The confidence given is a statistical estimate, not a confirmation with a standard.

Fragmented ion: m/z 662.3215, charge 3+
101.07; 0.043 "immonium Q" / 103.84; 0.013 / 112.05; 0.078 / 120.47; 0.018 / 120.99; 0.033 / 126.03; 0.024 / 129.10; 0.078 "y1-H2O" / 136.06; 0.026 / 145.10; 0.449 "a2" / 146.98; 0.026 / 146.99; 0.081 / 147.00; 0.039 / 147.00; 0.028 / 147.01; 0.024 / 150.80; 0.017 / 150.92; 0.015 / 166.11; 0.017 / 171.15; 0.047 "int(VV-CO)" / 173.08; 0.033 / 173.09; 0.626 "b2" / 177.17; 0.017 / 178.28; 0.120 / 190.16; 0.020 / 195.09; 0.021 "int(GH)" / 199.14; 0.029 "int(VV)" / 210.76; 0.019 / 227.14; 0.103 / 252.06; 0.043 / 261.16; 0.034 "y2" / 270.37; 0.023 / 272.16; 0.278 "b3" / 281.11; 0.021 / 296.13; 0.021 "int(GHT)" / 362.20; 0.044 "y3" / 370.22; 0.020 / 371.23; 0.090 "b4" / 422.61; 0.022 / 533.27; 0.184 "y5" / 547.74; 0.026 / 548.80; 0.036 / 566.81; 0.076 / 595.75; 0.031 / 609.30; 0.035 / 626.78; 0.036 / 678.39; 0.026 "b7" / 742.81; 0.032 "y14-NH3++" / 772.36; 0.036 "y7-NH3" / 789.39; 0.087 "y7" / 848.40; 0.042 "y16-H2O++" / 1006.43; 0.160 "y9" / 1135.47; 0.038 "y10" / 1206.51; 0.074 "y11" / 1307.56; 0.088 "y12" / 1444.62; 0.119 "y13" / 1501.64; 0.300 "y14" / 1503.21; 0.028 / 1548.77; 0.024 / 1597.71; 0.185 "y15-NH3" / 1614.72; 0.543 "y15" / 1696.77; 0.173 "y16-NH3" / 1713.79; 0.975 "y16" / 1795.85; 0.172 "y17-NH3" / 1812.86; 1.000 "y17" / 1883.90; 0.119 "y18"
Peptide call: TAVVIGHTAEGC(cam)QQGNTNK (confidence 0.99)
PTMs: carbamidomethylation on C12 | Chemical formula: C80H133N27O30S | Matched intensity: 84% | Cleavages seen: 14 of 18 | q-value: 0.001 | Measured neutral mass: 1983.943 Da | Stretches of unproven order: G11-C12, G15-N16, N18-K19

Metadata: Taxon: Exaiptasia diaphana. Recorded for this sample: material: whole anemones; extract: TiO2 phosphopeptide enrichment after high pH fractionation. Cleavage enzyme: trypsin. Multiply charged fragments may be listed at their singly charged m/z, since the data were charge-deconvoluted.